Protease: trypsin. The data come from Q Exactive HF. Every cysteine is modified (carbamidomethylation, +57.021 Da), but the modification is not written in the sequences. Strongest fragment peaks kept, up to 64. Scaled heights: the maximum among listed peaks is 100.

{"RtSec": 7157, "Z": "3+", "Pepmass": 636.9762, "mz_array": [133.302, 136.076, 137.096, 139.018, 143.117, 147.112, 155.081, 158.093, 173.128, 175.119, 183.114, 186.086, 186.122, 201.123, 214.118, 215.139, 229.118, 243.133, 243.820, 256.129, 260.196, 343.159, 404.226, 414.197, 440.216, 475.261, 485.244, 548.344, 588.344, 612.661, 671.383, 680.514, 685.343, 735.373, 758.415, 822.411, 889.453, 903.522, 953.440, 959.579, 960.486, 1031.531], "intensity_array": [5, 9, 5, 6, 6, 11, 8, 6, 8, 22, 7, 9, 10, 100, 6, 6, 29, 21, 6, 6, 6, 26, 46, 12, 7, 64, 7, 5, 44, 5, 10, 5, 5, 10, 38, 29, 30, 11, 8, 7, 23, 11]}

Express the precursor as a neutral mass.
Neutral mass: 1907.907 Da; formula: (m/z − 1.00728) × 3.

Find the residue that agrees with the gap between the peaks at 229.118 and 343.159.
The two peaks differ by 114.041; this matches asparagine (N), residue mass 114.043.

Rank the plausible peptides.
DLNAASLEAAMSM(ox)IAGTAR [99%]

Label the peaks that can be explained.
ion	m/z
y1-17	158.09
y1	175.12
internal NA	186.09
a2	201.12
internal LE-28	215.14
b2	229.12
internal LE	243.13
b3	343.16
y4	404.23
b4	414.20
y5	475.26
y6	588.34
y7-64	671.38
b7	685.34
y7	735.37
y8-64	758.42
y8	822.41
y9-64	889.45
y9	953.44
y10-64	960.49
y11-64	1031.53

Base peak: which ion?
The identity of the m/z 201.123 peak is a2: the first 2 residues (DL), charge 1+, minus CO.

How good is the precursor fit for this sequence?
The deviation from the calculated m/z of 636.9766 is -0.7 ppm.

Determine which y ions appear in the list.
y1, y4, y5, y6, y7, y8 and y9.

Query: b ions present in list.
b2, b3, b4 and b7.